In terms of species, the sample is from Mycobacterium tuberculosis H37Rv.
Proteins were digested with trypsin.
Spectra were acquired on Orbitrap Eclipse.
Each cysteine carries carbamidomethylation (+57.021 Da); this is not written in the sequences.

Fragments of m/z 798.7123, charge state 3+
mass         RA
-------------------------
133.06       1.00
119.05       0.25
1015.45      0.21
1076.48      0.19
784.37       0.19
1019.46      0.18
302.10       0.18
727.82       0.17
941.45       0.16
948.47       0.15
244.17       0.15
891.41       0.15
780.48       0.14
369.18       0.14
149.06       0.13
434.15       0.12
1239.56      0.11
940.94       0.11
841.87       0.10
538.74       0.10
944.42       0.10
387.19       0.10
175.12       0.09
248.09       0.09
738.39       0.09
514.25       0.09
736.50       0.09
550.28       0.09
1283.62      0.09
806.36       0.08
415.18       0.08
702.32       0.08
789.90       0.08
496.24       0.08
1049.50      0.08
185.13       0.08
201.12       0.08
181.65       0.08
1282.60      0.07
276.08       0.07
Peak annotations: 175.12 [y1 +R] | 702.32 [y6] | 1019.46 [y9 +PGY] | 1076.48 [y10 +G] | 538.74 [y10^2+] | 1239.56 [y11 +Y] | 727.82 [y14^2+ +GGT] | 784.37 [y15^2+ +I] | 841.87 [y16^2+ +D] | 891.41 [y17^2+ +V] | 940.94 [y18^2+ +V] | 302.10 [b3 +EGD] | 415.18 [b4 +I] | 514.25 [b5 +V] | 496.24 [b5-H2O] | 387.19 [a4]
Best candidate: EGDIVVVDIGGTYGPGYHSDSTR
Match confidence: 99%
Modified residues: none | Precursor error: +0.6 ppm | Matched intensity: 36% | Bond coverage: 12 of 22 | Protein match: Probable dipeptidase PepE (pepE, P9WHS7) | Location: 223-245 | Organism: Mycobacterium tuberculosis | Residues whose order the peaks leave open: E1-D3, G10-T12, P15-Y17, H18-T22